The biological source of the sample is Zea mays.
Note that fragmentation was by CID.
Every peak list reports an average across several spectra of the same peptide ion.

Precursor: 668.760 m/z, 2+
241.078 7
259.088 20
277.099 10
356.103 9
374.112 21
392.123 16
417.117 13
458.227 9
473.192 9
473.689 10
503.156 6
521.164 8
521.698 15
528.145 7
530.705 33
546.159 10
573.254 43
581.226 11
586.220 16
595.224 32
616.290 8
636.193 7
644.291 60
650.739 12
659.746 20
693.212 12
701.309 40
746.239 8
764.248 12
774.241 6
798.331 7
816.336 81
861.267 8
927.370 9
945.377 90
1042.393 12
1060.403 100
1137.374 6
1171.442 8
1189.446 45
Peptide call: KASGGGDAGDEDEE
ID confidence: 99%
Modifications: none
Formula: C50H77N15O28
Monoisotopic mass: 1335.5062 Da
Matched intensity: 93%
Order not fixed by the main ion series: K1-A2, S3-G6
Peak assignments: 259.088: y2-H2O, 277.099: y2, 374.112: y3-H2O, 392.123: y3, 417.117: int GDED, 458.227: b6, 473.192: b11^2, 473.689: b11^2 isotope, 503.156: y4-H2O, 521.164: y4, 521.698: b12-H2O^2, 530.705: b12^2, 573.254: b7, 586.220: b13-H2O^2, 595.224: b13^2, 616.290: a8, 636.193: y5, 644.291: b8, 659.746: precursor-H2O^2, 693.212: y6, 701.309: b9, 746.239: y7-H2O, 764.248: y7, 798.331: b10-H2O, 816.336: b10, 861.267: y8-H2O, 927.370: b11-H2O, 945.377: b11, 1042.393: b12-H2O, 1060.403: b12, 1137.374: y12, 1171.442: b13-H2O, 1189.446: b13